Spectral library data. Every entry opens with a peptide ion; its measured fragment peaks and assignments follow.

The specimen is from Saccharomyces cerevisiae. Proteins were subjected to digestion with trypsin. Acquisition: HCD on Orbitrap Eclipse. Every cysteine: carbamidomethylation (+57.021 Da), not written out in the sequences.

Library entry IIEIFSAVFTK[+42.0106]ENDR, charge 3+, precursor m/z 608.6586
[175.12, 29] y1
[181.57, 29]
[197.13, 10]
[199.18, 57] a2
[215.14, 40] IE-CO internal
[217.13, 13]
[227.18, 23] b2
[243.13, 29] IE internal
[288.14, 12]
[352.17, 8] y5(2+)
[356.22, 28] b3
[401.22, 8]
[402.70, 14] y6(2+)
[403.23, 13]
[404.19, 20] y3
[467.23, 10] y7-H2O(2+)
[469.30, 8] b4
[476.23, 9] y7(2+)
[496.28, 12]
[516.32, 25]
[530.26, 13]
[533.23, 56] y4
[587.35, 56]
[646.32, 15]
[647.33, 8]
[661.37, 12]
[670.39, 17]
[686.42, 60]
[703.34, 65] y5
[756.43, 8] b7-H2O
[785.49, 20]
[799.40, 11] y13(2+)
[804.39, 88] y6
[898.47, 10]
[933.44, 17] y7-H2O
[951.46, 100] y7
[1050.52, 20] y8
[1121.56, 12] y9
[1208.59, 15] y10
[1355.66, 10] y11
Confidence in the match: 99%

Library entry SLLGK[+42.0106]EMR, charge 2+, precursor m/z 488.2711
[120.08, 28]
[126.09, 25] imm. K(ac)-NH3
[133.09, 4]
[159.09, 7]
[173.13, 91] a2
[175.12, 24] y1
[177.10, 6]
[181.57, 5]
[199.18, 4]
[200.62, 6]
[201.12, 32] b2
[209.10, 9]
[219.61, 4]
[226.12, 4]
[265.61, 4]
[269.14, 8]
[301.14, 5]
[303.18, 4]
[306.16, 12] y2
[341.22, 5] LGK[+42.0106] internal
[365.16, 6]
[383.17, 8]
[383.21, 11]
[388.21, 8] y6(2+)
[391.20, 5]
[400.23, 40]
[435.20, 9] y3
[506.22, 9]
[512.19, 7]
[513.32, 31]
[530.20, 24]
[605.31, 11] y4
[628.34, 22]
[629.27, 4]
[639.33, 5]
[662.33, 99] y5
[686.29, 8]
[692.30, 13]
[775.41, 100] y6
[832.43, 11]
Confidence in the match: 99%

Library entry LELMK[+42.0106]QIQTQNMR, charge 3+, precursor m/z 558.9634
[169.13, 4]
[174.06, 2]
[175.12, 7] y1
[181.56, 2]
[181.57, 6]
[215.14, 6] a2
[217.14, 8]
[242.19, 5]
[243.13, 6] b2
[245.13, 3]
[287.14, 26]
[299.17, 3]
[350.19, 32]
[356.22, 3] b3
[415.71, 7]
[420.20, 2] y3
[432.22, 3]
[479.19, 3]
[480.74, 5]
[501.79, 5]
[513.32, 3]
[522.24, 3]
[540.25, 3]
[548.26, 3] y4
[602.33, 4]
[649.31, 12] y5
[682.35, 3]
[699.38, 100]
[734.37, 2]
[759.36, 2] y6-H2O
[760.34, 3] y6-NH3
[775.41, 2]
[777.37, 11] y6
[830.42, 20]
[874.48, 3]
[890.45, 3] y7
[905.51, 3]
[943.50, 6]
[960.46, 2]
[1105.59, 2]
Confidence in the match: 99%